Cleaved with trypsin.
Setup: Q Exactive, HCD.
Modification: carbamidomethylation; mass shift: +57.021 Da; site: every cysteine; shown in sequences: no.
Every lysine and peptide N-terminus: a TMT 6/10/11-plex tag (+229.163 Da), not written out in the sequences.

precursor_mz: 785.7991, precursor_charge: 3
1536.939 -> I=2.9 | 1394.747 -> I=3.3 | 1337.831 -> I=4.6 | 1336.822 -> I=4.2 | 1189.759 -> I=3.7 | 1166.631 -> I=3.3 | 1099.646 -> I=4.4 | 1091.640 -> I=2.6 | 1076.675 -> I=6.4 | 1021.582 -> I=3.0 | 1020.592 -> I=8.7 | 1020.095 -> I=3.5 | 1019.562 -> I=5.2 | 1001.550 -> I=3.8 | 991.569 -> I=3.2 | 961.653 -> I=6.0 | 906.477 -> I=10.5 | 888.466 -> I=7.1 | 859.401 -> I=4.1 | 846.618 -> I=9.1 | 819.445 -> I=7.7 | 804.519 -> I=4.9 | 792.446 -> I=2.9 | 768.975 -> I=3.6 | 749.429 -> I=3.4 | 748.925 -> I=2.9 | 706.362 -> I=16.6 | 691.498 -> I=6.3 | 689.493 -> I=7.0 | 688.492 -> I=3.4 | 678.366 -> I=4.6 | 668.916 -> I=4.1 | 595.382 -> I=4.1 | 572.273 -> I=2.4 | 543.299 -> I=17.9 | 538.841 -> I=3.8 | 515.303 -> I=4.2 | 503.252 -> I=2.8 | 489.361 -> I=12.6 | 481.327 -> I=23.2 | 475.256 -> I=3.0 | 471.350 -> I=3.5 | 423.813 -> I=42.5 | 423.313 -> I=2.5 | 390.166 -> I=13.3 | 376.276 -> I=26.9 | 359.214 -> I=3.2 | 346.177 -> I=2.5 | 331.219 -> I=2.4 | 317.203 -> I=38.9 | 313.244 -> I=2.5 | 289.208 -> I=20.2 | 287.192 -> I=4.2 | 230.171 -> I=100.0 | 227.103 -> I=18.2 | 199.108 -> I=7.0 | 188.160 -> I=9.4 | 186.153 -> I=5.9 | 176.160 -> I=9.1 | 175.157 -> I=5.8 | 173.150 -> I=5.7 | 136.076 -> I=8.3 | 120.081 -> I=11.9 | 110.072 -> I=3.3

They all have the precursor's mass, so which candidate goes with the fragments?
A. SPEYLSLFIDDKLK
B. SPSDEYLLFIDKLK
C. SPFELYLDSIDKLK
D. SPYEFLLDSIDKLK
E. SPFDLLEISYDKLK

The answer is A, SPEYLSLFIDDKLK.

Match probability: 0.99
Assigned peaks:
376.276  y(1)
489.361  y(2)
846.618  y(3)
423.813  y(3)^2
961.653  y(4)
481.327  y(4)^2
1076.675  y(5)
538.841  y(5)^2
1189.759  y(6)
595.382  y(6)^2
1336.822  y(7)
668.916  y(7)^2
1536.939  y(9)
768.975  y(9)^2
1020.095  y(13)^2
317.203  b(1)
543.299  b(3)
706.362  b(4)
819.445  b(5)
906.477  b(6)
1019.562  b(7)
1166.631  b(8)
1394.747  b(10)
471.350  y(2)-H2O
888.466  b(6)-H2O
1001.550  b(7)-H2O
289.208  a(1)
515.303  a(3)
678.366  a(4)
991.569  a(7)
199.108  internal-PE-CO
227.103  internal-PE
390.166  internal-PEY
503.252  internal-PEYL
120.081  immonium F
136.076  immonium Y
230.171  cleaved tag
1337.831  y(7) iso1